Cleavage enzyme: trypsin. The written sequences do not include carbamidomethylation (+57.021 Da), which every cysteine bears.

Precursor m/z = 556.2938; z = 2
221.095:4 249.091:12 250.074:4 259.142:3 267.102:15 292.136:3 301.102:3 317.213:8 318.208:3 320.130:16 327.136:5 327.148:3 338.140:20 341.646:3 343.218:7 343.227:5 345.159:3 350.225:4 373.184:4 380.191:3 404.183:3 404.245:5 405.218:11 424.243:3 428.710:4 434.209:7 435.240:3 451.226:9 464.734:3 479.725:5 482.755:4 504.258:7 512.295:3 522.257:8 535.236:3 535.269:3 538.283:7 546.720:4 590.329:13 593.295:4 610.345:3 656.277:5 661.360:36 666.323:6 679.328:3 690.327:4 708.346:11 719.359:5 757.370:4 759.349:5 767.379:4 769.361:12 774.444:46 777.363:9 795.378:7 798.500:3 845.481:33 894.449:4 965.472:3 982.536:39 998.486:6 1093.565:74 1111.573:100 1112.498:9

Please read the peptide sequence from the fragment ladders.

The precursor ion (m/z 556.2938, charge 2+) has a neutral mass of 1110.573 Da.

y ions: C-terminus first, starting mass water plus a proton (19.018):
y 317.213: +298.195 = residues not identified by this step
y 404.245: +87.032 = S
y 590.329: +186.084 = W
y 661.360: +71.031 = A
y 774.444: +113.084 = L/I
y 845.481: +71.037 = A
y 982.536: +137.055 = H
Spacing between the final y ion and MH+: 129.04 = E

b ladder as read from the N-terminus, with a proton (1.007) as the base:
b2 267.102: +266.095 = a gap consistent with E + H
b3 338.140: +71.038 = A
b4 451.226: +113.086 = L/I
b5 522.257: +71.031 = A
b6 708.346: +186.089 = W
b7 795.378: +87.032 = S
b8 894.449: +99.071 = V
b9 965.472: +71.023 = A
Remaining mass between the last b ion and MH+ - H2O: 128.10 = K

The matching peptide is EHAIAWSVAK; 1110.582 Da is its calculated mass. Note that the steps do not separate L from I.

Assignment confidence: 99%
Explained peaks: 1111.573 parent | 774.444 y7 | 982.536 y9 | 661.360 y6 | 845.481 y8 | 338.140 b3 | 320.130 b3-H2O | 267.102 b2 | 590.329 y5 | 708.346 b6 | 777.363 b7-H2O | 451.226 b4 | 522.257 b5 | 317.213 y3 | 504.258 b5-H2O | 795.378 b7 | 404.245 y4 | 767.379 a7 | 894.449 b8 | 690.327 b6-H2O | 373.184 int. WSV | 965.472 b9